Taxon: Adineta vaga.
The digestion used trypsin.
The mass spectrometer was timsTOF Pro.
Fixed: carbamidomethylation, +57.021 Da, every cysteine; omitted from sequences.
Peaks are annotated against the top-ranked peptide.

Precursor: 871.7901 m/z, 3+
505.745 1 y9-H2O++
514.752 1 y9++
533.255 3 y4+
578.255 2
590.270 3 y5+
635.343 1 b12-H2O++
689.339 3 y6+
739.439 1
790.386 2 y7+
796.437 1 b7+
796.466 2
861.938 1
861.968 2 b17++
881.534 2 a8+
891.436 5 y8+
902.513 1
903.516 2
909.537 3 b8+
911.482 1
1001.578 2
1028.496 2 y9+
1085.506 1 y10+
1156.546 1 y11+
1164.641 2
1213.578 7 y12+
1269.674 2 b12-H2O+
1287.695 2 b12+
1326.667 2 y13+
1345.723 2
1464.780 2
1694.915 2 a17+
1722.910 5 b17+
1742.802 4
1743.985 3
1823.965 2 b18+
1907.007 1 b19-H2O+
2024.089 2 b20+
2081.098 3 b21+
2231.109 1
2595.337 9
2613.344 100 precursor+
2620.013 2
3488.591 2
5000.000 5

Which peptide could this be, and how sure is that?
LNRPALMIYGGTIGAGHTTVGPCTR (0.99)
Likely co-fragmented peptide: NYTQAYVYHLIQTK, charge 2, m/z 871.45; its peaks: 578.26 -> b5+; 902.51 -> y7+; 1001.58 -> y8+; 1164.64 -> y9+; 1464.78 -> y12+